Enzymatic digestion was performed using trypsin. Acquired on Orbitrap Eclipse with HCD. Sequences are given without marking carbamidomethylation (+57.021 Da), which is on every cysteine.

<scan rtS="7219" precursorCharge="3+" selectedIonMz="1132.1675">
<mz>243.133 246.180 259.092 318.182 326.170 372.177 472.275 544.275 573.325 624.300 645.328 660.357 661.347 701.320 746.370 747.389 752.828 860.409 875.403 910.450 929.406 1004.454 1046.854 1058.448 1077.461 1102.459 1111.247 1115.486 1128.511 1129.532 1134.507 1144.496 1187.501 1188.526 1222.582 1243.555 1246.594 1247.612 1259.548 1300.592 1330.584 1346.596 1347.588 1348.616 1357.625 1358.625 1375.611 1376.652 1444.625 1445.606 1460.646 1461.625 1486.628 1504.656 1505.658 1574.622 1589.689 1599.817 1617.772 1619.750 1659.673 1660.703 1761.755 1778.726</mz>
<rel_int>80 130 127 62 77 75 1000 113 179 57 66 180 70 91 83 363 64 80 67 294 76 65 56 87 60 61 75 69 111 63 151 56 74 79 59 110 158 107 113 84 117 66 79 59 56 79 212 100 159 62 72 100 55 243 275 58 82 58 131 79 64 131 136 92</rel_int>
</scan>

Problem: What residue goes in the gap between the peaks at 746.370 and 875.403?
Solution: It works out to 129.033, which fits glutamate (E) (residue mass 129.043).

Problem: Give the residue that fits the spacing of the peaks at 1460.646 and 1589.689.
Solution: Peak-to-peak difference 129.043; matches glutamate (E), residue mass 129.043.

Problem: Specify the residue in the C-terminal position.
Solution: K (lysine).

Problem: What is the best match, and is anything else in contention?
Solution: IGFPETTEEELEEITSENSDSM(ox)YSSTPEVK (99%)

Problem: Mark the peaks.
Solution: 243.133 internal EL, 246.180 y2, 259.092 internal EE, 318.182 b3, 326.170 internal PEV, 372.177 internal EEL, 472.275 y4, 544.275 b5, 573.325 y5, 645.328 b6, 660.357 y6, 746.370 b7, 747.389 y7, 875.403 b8, 910.450 y8, 1004.454 b9, 1115.486 b10-H2O, 1187.501 y21-NH3 2+, 1246.594 b11, 1259.548 y11, 1346.596 y12, 1347.588 y12 iso1, 1357.625 b12-H2O, 1358.625 b12-H2O iso1, 1375.611 b12, 1460.646 y13, 1504.656 b13, 1505.658 b13 iso1, 1589.689 y14, 1617.772 b14, 1659.673 y15-NH3

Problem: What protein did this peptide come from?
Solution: Serine-threonine kinase receptor-associated protein (Strap, A0A8C2LHH8), residues 320 to 349 (other genes whose proteins hold it: 1).

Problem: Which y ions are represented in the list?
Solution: y2, y4, y5, y6, y7, y8, y11, y12, y13 and y14.